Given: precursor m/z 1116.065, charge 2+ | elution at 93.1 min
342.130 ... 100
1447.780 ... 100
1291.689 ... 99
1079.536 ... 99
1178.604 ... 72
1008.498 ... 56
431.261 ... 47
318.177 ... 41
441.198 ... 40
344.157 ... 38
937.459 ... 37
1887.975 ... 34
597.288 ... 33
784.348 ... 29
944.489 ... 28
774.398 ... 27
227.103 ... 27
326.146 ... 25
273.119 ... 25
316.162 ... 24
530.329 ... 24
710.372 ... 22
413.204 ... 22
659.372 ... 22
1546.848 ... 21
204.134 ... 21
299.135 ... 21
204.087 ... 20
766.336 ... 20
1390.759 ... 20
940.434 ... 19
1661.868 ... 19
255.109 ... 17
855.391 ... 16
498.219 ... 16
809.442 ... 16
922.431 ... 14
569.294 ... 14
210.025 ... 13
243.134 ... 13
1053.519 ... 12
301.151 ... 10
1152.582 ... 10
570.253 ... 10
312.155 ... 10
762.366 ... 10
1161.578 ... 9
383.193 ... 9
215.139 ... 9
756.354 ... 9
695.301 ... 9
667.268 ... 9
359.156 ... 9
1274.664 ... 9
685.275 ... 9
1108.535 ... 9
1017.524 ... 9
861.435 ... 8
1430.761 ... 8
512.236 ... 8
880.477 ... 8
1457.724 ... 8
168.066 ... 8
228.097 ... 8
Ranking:
1) ASGGAPEDVGVLVAAYDEVLNGK 0.99
PTMs: none; Matched intensity: 83%; Organism: Porites lobata
Peak assignments:
y2+	204.134
y3+	318.177
y4+	431.261
y5+	530.329
y6+	659.372
y7+	774.398
y8+	937.459
y9+	1008.498
y10+	1079.536
y11+	1178.604
y12+	1291.689
y13+	1390.759
y14+	1447.780
y15+	1546.848
y16+	1661.868
y18+	1887.975
y18++	944.489
b4+	273.119
b5+	344.157
b7+	570.253
b8+	685.275
b9+	784.348
b11+	940.434
b12+	1053.519
b13+	1152.582
b16+	1457.724
y3-NH3+	301.151
y11-NH3+	1161.578
y12-NH3+	1274.664
y14-NH3+	1430.761
b4-H2O+	255.109
b5-H2O+	326.146
b8-H2O+	667.268
b9-H2O+	766.336
b11-H2O+	922.431
a5+	316.162
a9+	756.354
internal PE	227.103
internal PED	342.130
internal PEDV	441.198
internal PEDVG	498.219
internal PEDVGV	597.288

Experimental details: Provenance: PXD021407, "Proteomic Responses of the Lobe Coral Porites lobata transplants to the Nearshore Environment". organism=Porites lobata. Sample conditions: material: coral fragment; extract: host S9 post-mitochondrial protein fraction, tryptic digest. The protease used was trypsin. Spectra were acquired by HCD fragmentation; the instrument was Q Exactive.